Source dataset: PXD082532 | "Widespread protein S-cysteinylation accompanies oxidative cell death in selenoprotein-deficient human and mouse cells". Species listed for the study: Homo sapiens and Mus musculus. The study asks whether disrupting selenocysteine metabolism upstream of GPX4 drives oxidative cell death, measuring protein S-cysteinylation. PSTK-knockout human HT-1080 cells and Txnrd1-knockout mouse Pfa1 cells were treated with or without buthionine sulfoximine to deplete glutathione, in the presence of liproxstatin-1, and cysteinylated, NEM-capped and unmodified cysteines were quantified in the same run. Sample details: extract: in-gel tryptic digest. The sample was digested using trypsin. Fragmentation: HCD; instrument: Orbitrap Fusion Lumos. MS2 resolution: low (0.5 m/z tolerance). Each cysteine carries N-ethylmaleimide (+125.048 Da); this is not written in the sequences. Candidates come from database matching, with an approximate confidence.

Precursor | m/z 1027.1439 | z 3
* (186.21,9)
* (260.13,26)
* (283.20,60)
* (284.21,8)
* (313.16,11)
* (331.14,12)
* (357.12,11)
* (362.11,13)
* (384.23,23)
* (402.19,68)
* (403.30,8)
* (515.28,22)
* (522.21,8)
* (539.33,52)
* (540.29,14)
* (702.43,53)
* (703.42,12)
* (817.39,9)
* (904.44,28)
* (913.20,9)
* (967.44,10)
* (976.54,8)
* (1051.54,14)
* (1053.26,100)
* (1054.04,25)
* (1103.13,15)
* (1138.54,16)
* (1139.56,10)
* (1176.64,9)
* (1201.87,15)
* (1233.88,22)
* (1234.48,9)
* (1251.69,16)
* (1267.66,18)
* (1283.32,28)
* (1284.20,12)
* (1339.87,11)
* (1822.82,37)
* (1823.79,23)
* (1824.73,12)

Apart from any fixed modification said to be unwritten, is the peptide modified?
Yes, the peptide bears oxidation on M9.

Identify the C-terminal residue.
The residue is arginine (R).

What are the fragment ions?
1053.26 → y18++
402.19 → b5
702.43 → y6
539.33 → y5
1822.82 → y15
1283.32 → y22++
904.44 → y8
260.13 → b3
384.23 → b5-H2O
1823.79 → y15 iso1
1233.88 → y21++
515.28 → b6
1267.66 → y11
1138.54 → y10
1051.54 → y9
540.29 → y5 iso1
331.14 → b4
703.42 → y6 iso1
1339.87 → y23++
313.16 → b4-H2O
1139.56 → y10 iso1
967.44 → y16-NH3++ or y16-H2O++
817.39 → y7
403.30 → b5 iso1

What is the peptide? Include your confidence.
SGDAAIVDM[+15.9949]VPGKPMCVESFSDYPPLGR (0.98)

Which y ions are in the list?
y5, y6, y7, y8, y9, y10, y11, y15, y18, y21, y22 and y23.

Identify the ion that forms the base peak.
Assignment for m/z 1053.26: y18++, i.e. the last 18 residues (PGKPMCVESFSDYPPLGR), charge 2+.

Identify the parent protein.
Elongation factor 1-alpha 1 (EEF1A1, P68104, Homo sapiens), residues 396 to 423; it is shared, with other genes numbering 2.

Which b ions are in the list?
b3, b4, b5 and b6.